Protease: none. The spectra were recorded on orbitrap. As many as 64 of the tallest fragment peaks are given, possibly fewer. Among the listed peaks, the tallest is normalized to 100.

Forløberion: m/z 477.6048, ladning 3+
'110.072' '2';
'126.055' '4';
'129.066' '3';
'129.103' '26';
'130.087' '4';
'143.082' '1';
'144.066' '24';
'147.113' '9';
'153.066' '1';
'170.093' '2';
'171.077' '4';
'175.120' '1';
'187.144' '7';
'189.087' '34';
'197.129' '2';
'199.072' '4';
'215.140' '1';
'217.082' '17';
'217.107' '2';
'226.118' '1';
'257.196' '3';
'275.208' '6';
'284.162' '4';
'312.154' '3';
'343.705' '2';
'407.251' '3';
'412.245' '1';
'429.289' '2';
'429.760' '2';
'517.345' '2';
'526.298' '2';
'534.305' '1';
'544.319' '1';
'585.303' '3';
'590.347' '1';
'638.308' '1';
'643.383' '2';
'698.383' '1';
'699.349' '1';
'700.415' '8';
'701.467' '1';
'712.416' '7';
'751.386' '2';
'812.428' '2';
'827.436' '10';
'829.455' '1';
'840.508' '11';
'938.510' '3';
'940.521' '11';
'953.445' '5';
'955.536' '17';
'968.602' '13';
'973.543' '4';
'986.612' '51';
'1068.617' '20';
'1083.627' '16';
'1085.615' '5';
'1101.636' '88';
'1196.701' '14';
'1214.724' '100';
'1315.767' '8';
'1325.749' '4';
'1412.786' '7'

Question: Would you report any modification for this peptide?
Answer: No, none to report.

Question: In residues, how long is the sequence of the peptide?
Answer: Residues: 12.

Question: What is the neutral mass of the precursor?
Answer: A neutral mass of 1429.793 Da follows from (m/z − 1.00728) × 3.

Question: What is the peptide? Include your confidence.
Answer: DTIDERAINKKK
Estimated confidence: 99%

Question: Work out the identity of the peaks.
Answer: 129.10 = y1-H2O, 130.09 = y1-NH3, 147.11 = y1, 187.14 = internal TI-CO, 189.09 = a2, 197.13 = internal TI-H2O, 199.07 = b2-H2O, 215.14 = internal TI, 217.08 = b2, 257.20 = y2-H2O, 275.21 = y2, 312.15 = b3-H2O, 429.29 = y7^2+, 517.35 = y4, 701.47 = y6, 968.60 = y8-H2O, 986.61 = y8, 1083.63 = y9-H2O, 1101.64 = y9, 1214.72 = y10, 1315.77 = y11

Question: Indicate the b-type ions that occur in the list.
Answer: b2.